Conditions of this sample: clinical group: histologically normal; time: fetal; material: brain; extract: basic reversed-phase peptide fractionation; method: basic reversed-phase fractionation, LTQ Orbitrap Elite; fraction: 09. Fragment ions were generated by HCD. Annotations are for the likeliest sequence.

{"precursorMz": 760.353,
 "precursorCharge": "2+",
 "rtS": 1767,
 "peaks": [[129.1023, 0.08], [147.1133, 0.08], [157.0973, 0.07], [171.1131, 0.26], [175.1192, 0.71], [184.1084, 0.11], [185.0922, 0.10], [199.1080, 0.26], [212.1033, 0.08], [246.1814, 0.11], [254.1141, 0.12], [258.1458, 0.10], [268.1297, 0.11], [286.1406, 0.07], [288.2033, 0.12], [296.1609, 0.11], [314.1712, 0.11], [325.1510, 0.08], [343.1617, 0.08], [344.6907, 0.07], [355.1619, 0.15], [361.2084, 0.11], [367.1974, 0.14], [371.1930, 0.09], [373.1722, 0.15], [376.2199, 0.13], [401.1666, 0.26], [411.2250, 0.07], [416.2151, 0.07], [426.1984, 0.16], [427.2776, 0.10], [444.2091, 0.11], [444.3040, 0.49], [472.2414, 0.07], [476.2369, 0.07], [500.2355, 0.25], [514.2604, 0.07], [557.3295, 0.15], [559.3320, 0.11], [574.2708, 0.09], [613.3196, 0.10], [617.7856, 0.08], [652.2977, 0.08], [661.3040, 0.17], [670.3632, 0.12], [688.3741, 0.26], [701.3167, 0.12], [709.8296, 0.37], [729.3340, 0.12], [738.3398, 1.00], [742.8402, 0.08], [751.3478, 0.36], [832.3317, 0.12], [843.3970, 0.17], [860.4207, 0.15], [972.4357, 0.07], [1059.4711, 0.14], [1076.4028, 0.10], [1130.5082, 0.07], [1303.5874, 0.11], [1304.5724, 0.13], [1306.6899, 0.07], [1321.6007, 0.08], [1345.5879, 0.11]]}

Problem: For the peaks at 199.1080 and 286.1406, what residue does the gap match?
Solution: Gap: 87.0326 | Match: serine (S) | Residue mass: 87.0320

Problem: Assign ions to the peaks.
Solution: 175.1192: y1 +R; 444.3040: y3 +LR; 559.3320: y4 +D; 688.3741: y5 +E; 860.4207: y7 +GD; 574.2708: y10++ +ASE; 617.7856: y11++ +S; 1321.6007: y12 +S; 661.3040: y12++; 709.8296: y13++ +P; 199.1080: b2 +TP; 286.1406: b3 +S; 373.1722: b4 +S; 444.2091: b5 +A; 832.3317: b9; 1076.4028: b11 +ED; 1345.5879: b13 +LR; 427.2776: y3-NH3; 670.3632: y5-H2O; 843.3970: y7-NH3; 972.4357: y8-NH3; 1059.4711: y9-NH3; 1130.5082: y10-NH3; 1303.5874: y12-H2O; 1304.5724: y12-NH3; 652.2977: y12-H2O++; 701.3167: y13-NH3++; 268.1297: b3-H2O; 355.1619: b4-H2O; 426.1984: b5-H2O; 171.1131: a2; 258.1458: a3; 416.2151: a5; 751.3478: precursor-H2O++; 157.0973: internal PS-CO; 185.0922: internal PS; 343.1617: internal PSSA; 514.2604: internal EDLR

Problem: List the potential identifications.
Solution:
1. TPSSASEGDEDLRR	0.99

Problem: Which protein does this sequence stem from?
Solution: Paralemmin-1 (PALM, O75781), residues 59 to 72.

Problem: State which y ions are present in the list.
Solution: y1, y3, y4, y5, y7, y10, y11, y12 and y13.